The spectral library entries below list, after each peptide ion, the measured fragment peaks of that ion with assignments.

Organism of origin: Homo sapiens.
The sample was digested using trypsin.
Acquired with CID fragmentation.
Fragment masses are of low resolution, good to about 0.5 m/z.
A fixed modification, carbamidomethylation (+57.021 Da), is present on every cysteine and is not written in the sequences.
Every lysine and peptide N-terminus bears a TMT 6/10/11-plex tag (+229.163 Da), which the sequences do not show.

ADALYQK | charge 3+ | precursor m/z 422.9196
136.15 [33] = imm(Y) / 137.20 [1] / 244.00 [35] / 244.90 [3]
252.83 [56] = y(2)^2+ / 292.12 [7] / 293.05 [1] / 300.82 [5] = b(4)^2+
325.05 [1] / 325.65 [7] / 326.32 [2] / 334.41 [23] = y(3)^2+
359.16 [7] = y(1)-17 / 359.88 [1] / 368.29 [2] / 372.42 [5]
373.41 [7] = b(5)-18^2+ / 375.23 [2] / 376.33 [71] = y(1) / 377.35 [9] = y(1) isotope
381.49 [2] / 382.36 [93] = b(5)^2+ / 390.78 [6] = y(4)^2+ / 407.50 [2]
408.40 [2] / 411.41 [3] / 414.26 [3] / 417.00 [6] = parent-18^3+
437.53 [2] / 446.27 [14] = b(6)^2+ / 446.95 [4] / 486.28 [2]
487.28 [12] = b(3) / 488.30 [2] = b(3) isotope / 503.20 [2] / 504.26 [74] = y(2)
505.29 [17] = y(2) isotope / 506.39 [1] / 523.30 [2] / 554.55 [1]
599.20 [2] / 600.37 [100] = b(4) / 601.39 [23] = b(4) isotope / 602.28 [1]
745.17 [1] / 746.02 [1] / 763.25 [28] = b(5) / 764.32 [9] = b(5) isotope
P(correct): 99%

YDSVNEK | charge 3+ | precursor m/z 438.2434
226.15 [3] / 230.20 [2] / 244.14 [13] / 245.01 [2]
248.17 [2] / 253.37 [2] / 272.18 [2] / 283.28 [3]
292.44 [7] / 293.40 [3] / 297.91 [4] / 301.69 [18]
310.32 [100] = y(3)^2+ / 311.46 [2] / 324.87 [6] / 333.72 [11]
334.40 [2] / 338.89 [29] = b(4)-18^2+ / 347.04 [2] / 347.90 [32] = b(4)^2+
351.45 [9] / 359.82 [2] = y(4)^2+ / 376.33 [32] = y(1) / 377.39 [5] = y(1) isotope
391.76 [2] / 396.04 [3] / 396.99 [2] / 404.89 [12] = b(5)^2+
408.19 [2] / 411.16 [3] / 416.01 [3] / 417.53 [7]
420.51 [6] / 421.99 [9] / 423.61 [4] / 425.98 [2]
426.78 [36] / 429.45 [8] / 432.24 [13] = parent-18^3+ / 460.75 [7]
469.50 [19] = b(6)^2+ / 476.27 [2] / 478.40 [3] / 503.95 [3]
505.35 [19] = y(2) / 506.45 [2] = y(2) isotope / 507.76 [2] / 564.64 [2]
577.23 [9] = b(3)-18 / 578.25 [5] / 579.13 [3] / 579.86 [2]
595.24 [21] = b(3) / 596.31 [5] = b(3) isotope / 601.63 [3] / 602.32 [23] = y(3)-17
603.37 [7] = y(3)-17 isotope / 619.40 [14] = y(3) / 620.39 [3] = y(3) isotope / 676.18 [2]
694.29 [49] = b(4) / 695.31 [18] = b(4) isotope / 808.33 [4] = b(5) / 809.44 [2] = b(5) isotope
P(correct): 99%